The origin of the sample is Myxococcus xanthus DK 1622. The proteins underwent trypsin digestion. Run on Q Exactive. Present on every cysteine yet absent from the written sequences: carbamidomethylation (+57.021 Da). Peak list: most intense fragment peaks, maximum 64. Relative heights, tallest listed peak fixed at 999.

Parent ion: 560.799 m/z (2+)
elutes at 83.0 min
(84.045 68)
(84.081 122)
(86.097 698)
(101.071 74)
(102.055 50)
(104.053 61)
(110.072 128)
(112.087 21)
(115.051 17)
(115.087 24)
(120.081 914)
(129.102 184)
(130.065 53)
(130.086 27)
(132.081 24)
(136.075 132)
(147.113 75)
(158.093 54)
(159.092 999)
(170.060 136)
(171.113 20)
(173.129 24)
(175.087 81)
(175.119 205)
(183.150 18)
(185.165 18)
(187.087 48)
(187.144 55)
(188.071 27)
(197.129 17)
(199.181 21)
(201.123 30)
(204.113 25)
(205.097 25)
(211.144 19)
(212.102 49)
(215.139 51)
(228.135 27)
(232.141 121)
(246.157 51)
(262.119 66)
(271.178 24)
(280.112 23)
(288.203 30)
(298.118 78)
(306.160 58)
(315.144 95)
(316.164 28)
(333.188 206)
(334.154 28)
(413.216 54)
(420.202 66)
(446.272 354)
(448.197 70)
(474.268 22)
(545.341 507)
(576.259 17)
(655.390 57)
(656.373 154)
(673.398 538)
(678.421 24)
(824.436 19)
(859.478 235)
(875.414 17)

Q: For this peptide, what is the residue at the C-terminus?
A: Arginine, symbol R.

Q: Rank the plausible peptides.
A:
#1 GGFWQVLTGR (very strong)

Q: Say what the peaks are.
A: [(84.045, "immonium Q-NH3"), (86.097, "immonium L/I"), (101.071, "immonium Q"), (112.087, "immonium R-NH3"), (115.051, "b2"), (120.081, "immonium F"), (158.093, "y1-NH3"), (159.092, "immonium W"), (175.119, "y1"), (187.144, "internal LT-CO"), (197.129, "internal LT-H2O"), (205.097, "internal GF"), (215.139, "internal LT"), (228.135, "internal QV"), (232.141, "y2"), (262.119, "b3"), (306.160, "internal FW-CO"), (315.144, "internal WQ"), (316.164, "y3-NH3"), (333.188, "y3"), (334.154, "internal FW"), (420.202, "a4"), (446.272, "y4"), (448.197, "b4"), (545.341, "y5"), (576.259, "b5"), (655.390, "y6-H2O"), (656.373, "y6-NH3"), (673.398, "y6"), (859.478, "y7")]

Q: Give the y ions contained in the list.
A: y1, y2, y3, y4, y5, y6 and y7.